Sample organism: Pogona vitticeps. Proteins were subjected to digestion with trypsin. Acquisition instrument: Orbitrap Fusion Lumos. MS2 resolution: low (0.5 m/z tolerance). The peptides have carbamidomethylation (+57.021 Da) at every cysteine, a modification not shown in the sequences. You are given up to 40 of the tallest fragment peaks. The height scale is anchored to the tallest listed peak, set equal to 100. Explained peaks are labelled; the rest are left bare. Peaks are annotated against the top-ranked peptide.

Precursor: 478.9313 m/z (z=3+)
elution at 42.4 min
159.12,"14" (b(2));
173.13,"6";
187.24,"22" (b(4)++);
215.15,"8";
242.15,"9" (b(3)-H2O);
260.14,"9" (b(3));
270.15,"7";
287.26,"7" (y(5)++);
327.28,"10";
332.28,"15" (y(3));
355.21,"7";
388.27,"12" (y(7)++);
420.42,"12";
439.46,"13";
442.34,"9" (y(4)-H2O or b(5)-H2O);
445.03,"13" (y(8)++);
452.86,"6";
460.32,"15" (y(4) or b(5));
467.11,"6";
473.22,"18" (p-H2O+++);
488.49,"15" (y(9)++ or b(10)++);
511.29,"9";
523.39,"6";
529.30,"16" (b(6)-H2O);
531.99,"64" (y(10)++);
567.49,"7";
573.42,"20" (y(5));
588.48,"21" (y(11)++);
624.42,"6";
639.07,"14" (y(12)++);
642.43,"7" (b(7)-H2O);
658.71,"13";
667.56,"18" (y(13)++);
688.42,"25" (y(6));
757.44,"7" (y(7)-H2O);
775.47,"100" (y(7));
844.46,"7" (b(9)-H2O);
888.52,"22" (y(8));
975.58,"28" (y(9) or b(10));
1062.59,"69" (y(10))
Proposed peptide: TGTISSISDLQGKK - very strong, 99%
Modifications: none
Molecular formula: C60H107N17O23
Bond coverage: 9 of 13
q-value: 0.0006
Precursor neutral mass: 1433.772 Da
Order taken from the database: L10-Q11, G12-K14